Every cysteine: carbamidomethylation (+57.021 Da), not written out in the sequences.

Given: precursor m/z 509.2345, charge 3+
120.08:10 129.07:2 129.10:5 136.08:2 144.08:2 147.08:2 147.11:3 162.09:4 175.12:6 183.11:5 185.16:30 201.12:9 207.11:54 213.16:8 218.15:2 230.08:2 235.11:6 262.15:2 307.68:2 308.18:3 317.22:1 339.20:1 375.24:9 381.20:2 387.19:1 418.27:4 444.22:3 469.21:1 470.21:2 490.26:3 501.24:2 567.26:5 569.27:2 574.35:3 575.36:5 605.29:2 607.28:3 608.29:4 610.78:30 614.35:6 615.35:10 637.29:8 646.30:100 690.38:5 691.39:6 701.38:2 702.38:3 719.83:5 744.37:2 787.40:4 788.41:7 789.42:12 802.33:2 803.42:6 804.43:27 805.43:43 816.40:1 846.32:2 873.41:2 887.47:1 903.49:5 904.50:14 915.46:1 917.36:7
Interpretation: SFASDQERDDISR 99%
Modified residues: none | Chemical formula: C61H96N20O26 | Monoisotopic mass: 1524.6805 Da | Bond coverage: 10 of 12 | Organism: Pisum sativum | Stretches of unproven order: D5-E7
Peak identities:
imm. F 120.08
y1 175.12
internal-IS-H2O 183.11
internal-IS 201.12
a2 207.11
b2 235.11
y2 262.15
y3 375.24
y6^2 381.20
y4 490.26
y8-NH3^2 501.24
y9^2 567.26
y5 605.29
y10^2 610.78
y11-H2O^2 637.29
y11^2 646.30
y12^2 719.83
y6-NH3 744.37
y7-NH3 873.41

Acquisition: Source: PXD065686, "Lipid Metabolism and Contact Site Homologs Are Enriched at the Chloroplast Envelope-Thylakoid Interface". The sample was taken from Lathyrus oleraceus. The study asks how lipids move from the chloroplast envelope to the thylakoid membrane, testing for direct membrane contacts. Pea chloroplast membranes were split into inner envelope and thylakoid fractions and then separated on continuous sucrose gradients. Serial gradient fractions were profiled by proteomics to find proteins enriched in an intermediate-density membrane population. Digested with trypsin. What were the spectra measured on? Orbitrap Eclipse.